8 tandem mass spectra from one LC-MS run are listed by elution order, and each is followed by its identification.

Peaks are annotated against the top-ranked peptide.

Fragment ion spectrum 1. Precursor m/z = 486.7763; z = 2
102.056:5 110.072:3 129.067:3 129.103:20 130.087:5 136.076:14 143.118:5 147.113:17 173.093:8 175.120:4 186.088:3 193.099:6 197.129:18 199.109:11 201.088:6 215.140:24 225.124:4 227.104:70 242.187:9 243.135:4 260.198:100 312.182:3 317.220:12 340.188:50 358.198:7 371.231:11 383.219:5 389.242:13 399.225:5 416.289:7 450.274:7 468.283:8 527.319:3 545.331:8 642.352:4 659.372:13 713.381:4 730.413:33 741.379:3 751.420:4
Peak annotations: 147.113 (y1), 260.198 (y2), 317.220 (y3), 416.289 (y4), 545.331 (y5), 659.372 (y6), 730.413 (y7), 243.135 (b2), 129.103 (y1-H2O), 130.087 (y1-NH3), 242.187 (y2-H2O), 527.319 (y5-H2O), 642.352 (y6-NH3), 713.381 (y7-NH3), 225.124 (b2-H2O), 102.056 (a1), 215.140 (a2), 186.088 (int AN), 399.225 (int EVGL)
Ranked matches:
  EIANEVGLK [99%]
Elemental formula: C42H73N11O15 | Calculated monoisotopic mass: 971.5288 Da | Error: +9.5 ppm | Species: Methanococcus maripaludis

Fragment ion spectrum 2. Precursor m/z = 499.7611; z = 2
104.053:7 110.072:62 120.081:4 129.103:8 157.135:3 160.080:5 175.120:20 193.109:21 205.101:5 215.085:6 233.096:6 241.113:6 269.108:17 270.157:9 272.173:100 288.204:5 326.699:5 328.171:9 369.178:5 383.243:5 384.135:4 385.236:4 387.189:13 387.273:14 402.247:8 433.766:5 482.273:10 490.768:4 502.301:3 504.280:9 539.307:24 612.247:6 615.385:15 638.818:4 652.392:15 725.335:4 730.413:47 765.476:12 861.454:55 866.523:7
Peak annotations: 175.120 (y1), 387.273 (y3), 502.301 (y4), 615.385 (y5), 730.413 (y6), 861.454 (y7), 269.108 (b2), 384.135 (b3), 612.247 (b5), 725.335 (b6), 241.113 (a2), 104.053 (imm. M), 110.072 (imm. H)
Ranked matches:
  HMDLDLVR [99%]
Elemental formula: C42H71N13O13S | Calculated monoisotopic mass: 997.5015 Da | Error: +6.1 ppm | Species: Nitratidesulfovibrio vulgaris
Apparently also in the isolation window: MTLLHLNR/2 at m/z 499.28, with 233.096 (b2), 402.247 (y3), 539.307 (y4), 652.392 (y5), 765.476 (y6), 866.523 (y7)

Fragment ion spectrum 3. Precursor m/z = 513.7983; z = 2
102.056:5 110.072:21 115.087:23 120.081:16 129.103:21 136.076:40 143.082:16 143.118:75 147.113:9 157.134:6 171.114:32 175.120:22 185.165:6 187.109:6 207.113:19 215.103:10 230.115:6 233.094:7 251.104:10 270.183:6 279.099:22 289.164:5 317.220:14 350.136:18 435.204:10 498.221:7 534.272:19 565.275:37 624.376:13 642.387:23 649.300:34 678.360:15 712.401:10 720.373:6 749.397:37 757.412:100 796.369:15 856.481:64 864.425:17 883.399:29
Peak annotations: 147.113 (y1), 317.220 (y3), 642.387 (y6), 757.412 (y7), 856.481 (y8), 171.114 (b2), 270.183 (b3), 129.103 (y1-H2O), 624.376 (y6-H2O), 143.118 (a2), 187.109 (int VD-CO), 215.103 (int VD), 102.056 (imm. E)
Ranked matches:
  GLVDEPVGIK [99%]
Elemental formula: C46H79N11O15 | Calculated monoisotopic mass: 1025.5757 Da | Error: +6.2 ppm | Species: Nitratidesulfovibrio vulgaris
Apparently also in the isolation window: YDAIFENR/2 at m/z 514.25, with 175.120 (y1), 279.099 (b2), 289.164 (y2), 350.136 (b3), 565.275 (y4), 678.360 (y5), 749.397 (y6), 864.425 (y7)

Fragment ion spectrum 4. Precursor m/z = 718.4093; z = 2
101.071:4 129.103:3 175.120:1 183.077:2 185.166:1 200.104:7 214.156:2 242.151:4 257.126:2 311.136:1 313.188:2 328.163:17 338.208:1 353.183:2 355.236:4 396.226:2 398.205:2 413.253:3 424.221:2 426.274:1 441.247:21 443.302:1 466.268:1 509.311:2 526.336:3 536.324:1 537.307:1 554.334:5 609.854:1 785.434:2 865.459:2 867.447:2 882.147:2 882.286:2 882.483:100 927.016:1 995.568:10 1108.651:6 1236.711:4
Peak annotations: 175.120 (y1), 785.434 (y8), 882.483 (y9), 995.568 (y10), 1108.651 (y11), 1236.711 (y12), 200.104 (b2), 328.163 (b3), 441.247 (b4), 554.334 (b5), 865.459 (y9-NH3), 609.854 (y12-H2O 2+), 183.077 (b2-NH3), 311.136 (b3-NH3), 424.221 (b4-NH3), 536.324 (b5-H2O), 537.307 (b5-NH3), 413.253 (a4), 526.336 (a5), 214.156 (int QL-CO), 242.151 (int QL), 257.126 (int QQ), 355.236 (int QLI), 398.205 (int VNSP), 101.071 (imm. Q)
Ranked matches:
  AQQLIPGGVNSPVR [90%]
Elemental formula: C62H106N20O19 | Calculated monoisotopic mass: 1434.7943 Da | Error: +6.8 ppm | Species: Nitratidesulfovibrio vulgaris

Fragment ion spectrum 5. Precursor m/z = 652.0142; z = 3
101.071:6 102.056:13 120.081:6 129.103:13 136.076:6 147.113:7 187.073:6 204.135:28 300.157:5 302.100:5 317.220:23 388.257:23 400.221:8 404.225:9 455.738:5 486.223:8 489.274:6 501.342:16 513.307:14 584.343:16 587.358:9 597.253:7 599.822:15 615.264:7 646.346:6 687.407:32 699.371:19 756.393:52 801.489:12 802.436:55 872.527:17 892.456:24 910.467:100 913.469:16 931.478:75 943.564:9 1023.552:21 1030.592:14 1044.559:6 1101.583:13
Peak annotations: 147.113 (y1), 204.135 (y2), 317.220 (y3), 388.257 (y4), 501.342 (y5), 687.407 (y7), 802.436 (y8), 931.478 (y9), 1044.559 (y10), 1101.583 (y11), 599.822 (y12 2+), 913.469 (y19 2+), 400.221 (b4), 513.307 (b5), 584.343 (b6), 699.371 (b7), 756.393 (b8), 910.467 (b10), 455.738 (b10 2+), 1023.552 (b11), 129.103 (y1-H2O), 892.456 (b10-H2O), 187.073 (int AD), 300.157 (int LAD), 302.100 (int EDG), 102.056 (imm. E)
Ranked matches:
  KGDVLADGPGIEDGELALGK [99%]
Elemental formula: C84H140N22O31 | Calculated monoisotopic mass: 1953.0055 Da | Error: +7.8 ppm | Species: Nitratidesulfovibrio vulgaris

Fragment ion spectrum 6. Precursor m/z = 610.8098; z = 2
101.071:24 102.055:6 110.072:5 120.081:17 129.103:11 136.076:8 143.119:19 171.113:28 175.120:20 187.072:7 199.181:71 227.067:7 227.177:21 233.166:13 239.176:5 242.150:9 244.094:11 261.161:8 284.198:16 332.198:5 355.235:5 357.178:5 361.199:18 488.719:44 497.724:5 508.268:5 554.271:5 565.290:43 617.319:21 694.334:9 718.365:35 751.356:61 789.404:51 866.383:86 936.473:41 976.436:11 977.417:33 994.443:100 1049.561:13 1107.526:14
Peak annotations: 175.120 (y1), 361.199 (y2), 508.268 (y3), 565.290 (y4), 694.334 (y5), 751.356 (y6), 866.383 (y7), 994.443 (y8), 497.724 (y8 2+), 1107.526 (y9), 554.271 (y9 2+), 227.177 (b2), 355.235 (b3), 976.436 (y8-H2O), 977.417 (y8-NH3), 488.719 (y8-H2O 2+), 199.181 (a2), 187.072 (int GE), 242.150 (int LQ), 244.094 (int QD), 357.178 (int LQD), 101.071 (imm. Q), 102.055 (imm. E), 120.081 (imm. F)
Ranked matches:
  LLQDGEGFWR [99%]
Elemental formula: C56H81N15O16 | Calculated monoisotopic mass: 1219.5986 Da | Error: +5.3 ppm | Species: Nitratidesulfovibrio vulgaris
Apparently also in the isolation window: AVLFATGAQWR/2 at m/z 610.33, with 171.113 (b2), 284.198 (b3), 617.319 (y5), 718.365 (y6), 789.404 (y7), 936.473 (y8), 1049.561 (y9)

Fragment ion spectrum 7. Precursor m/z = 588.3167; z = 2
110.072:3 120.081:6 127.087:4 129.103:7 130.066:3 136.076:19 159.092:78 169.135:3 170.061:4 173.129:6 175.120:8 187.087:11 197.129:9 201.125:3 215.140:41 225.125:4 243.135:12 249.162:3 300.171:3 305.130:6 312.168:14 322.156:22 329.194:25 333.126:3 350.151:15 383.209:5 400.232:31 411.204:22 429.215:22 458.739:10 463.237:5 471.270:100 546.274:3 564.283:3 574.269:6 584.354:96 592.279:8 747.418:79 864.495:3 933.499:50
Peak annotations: 175.120 (y1), 329.194 (y3), 400.232 (y4), 471.270 (y5), 584.354 (y6), 747.418 (y7), 933.499 (y8), 243.135 (b2), 429.215 (b3), 592.279 (b4), 312.168 (y3-NH3), 383.209 (y4-NH3), 458.739 (y8-NH3 2+), 225.125 (b2-H2O), 411.204 (b3-H2O), 574.269 (b4-H2O), 215.140 (a2), 564.283 (a4), 300.171 (int IW), 322.156 (int WY-CO), 350.151 (int WY), 463.237 (int IWY), 136.076 (imm. Y), 159.092 (imm. W)
Ranked matches:
  EIWYIAAPGR [99%]
Elemental formula: C56H82N14O14 | Calculated monoisotopic mass: 1174.6135 Da | Error: +4.6 ppm | Species: Nitratidesulfovibrio vulgaris

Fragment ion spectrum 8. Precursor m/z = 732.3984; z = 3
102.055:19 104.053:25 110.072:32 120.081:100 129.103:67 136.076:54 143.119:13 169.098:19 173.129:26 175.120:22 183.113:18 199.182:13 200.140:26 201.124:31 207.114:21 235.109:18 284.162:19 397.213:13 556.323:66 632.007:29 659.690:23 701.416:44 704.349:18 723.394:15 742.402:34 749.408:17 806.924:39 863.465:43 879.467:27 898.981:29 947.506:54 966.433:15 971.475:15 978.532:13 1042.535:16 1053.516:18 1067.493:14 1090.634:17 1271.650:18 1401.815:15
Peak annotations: 175.120 (y1), 556.323 (y5), 742.402 (y6), 879.467 (y7), 1042.535 (y8), 1271.650 (y10), 749.408 (y12 2+), 806.924 (y13 2+), 863.465 (y14 2+), 898.981 (y15 2+), 947.506 (y16 2+), 632.007 (y16 3+), 201.124 (b2), 183.113 (b2-H2O), 284.162 (b3-H2O), 173.129 (a2), 169.098 (int PA), 397.213 (int PAID), 110.072 (imm. H), 136.076 (imm. Y)
Ranked matches:
  ISTPAIDLLTQYHWPGNIR [99%]
Elemental formula: C101H155N27O28 | Calculated monoisotopic mass: 2194.1535 Da | Error: +9.0 ppm | Species: Nitratidesulfovibrio vulgaris

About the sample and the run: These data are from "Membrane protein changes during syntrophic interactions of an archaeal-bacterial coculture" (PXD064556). Organisms in this study: Nitratidesulfovibrio vulgaris str. Hildenborough and Methanococcus maripaludis S2. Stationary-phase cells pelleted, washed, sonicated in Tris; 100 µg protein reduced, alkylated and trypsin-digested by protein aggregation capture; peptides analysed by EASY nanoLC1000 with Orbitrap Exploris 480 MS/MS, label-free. Sample details: material: whole cells; medium: CCMA medium, anaerobic, 37 °C; time: stationary phase. Proteolysis was carried out with trypsin. The mass spectrometer used was Orbitrap Exploris 480, with HCD as the fragmentation method.